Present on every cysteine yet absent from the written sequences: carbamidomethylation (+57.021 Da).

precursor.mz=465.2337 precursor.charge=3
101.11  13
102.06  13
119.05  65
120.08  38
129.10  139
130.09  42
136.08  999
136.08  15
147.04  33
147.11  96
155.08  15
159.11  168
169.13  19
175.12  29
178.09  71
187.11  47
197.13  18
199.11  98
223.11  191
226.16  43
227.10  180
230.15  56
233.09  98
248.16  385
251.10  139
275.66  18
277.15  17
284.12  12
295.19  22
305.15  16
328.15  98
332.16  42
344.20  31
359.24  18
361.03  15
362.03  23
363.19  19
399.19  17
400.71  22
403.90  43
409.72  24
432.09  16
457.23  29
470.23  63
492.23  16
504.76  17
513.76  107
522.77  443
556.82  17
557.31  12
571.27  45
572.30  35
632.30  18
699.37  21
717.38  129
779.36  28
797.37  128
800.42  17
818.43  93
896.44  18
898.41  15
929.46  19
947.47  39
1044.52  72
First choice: YSVPETPKEDTK
Match probability: 0.99
Not ruled out: nothing close
Molecular formula: C61H96N14O23
Theoretical neutral mass: 1392.6773 Da
Matched intensity: 84%
Cleavages seen: 9 of 11
From protein: VHS domain-containing protein (AXG93_3005s1230, A0A176WLE0)
Species: Marchantia polymorpha
Order not fixed by the main ion series: Y1-S2, P7-K8
Assignments: y1 (147.11) | y2 (248.16) | y3 (363.19) | y4 (492.23) | y6 (717.38) | y7 (818.43) | y7^2+ (409.72) | y8 (947.47) | y9 (1044.52) | y9^2+ (522.77) | y10^2+ (572.30) | b2 (251.10) | y1-H2O (129.10) | y1-NH3 (130.09) | y2-H2O (230.15) | y6-H2O (699.37) | y7-H2O (800.42) | y7-H2O^2+ (400.71) | y8-H2O (929.46) | y9-H2O^2+ (513.76) | b2-H2O (233.09) | b3-H2O (332.16) | a2 (223.11) | SV-CO internal (159.11) | VP-CO internal (169.13) | SV internal (187.11) | VP internal (197.13) | TP internal (199.11) | PK internal (226.16) | PE internal (227.10) | PET internal (328.15) | PKED internal (470.23) | PKEDT internal (571.27) | immonium K (101.11) | immonium E (102.06) | immonium Y (136.08)

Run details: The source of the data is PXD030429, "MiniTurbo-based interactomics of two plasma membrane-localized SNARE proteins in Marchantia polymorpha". Derived from Marchantia polymorpha. The digest was prepared with trypsin. Fragment spectra were generated by HCD and measured on Q Exactive.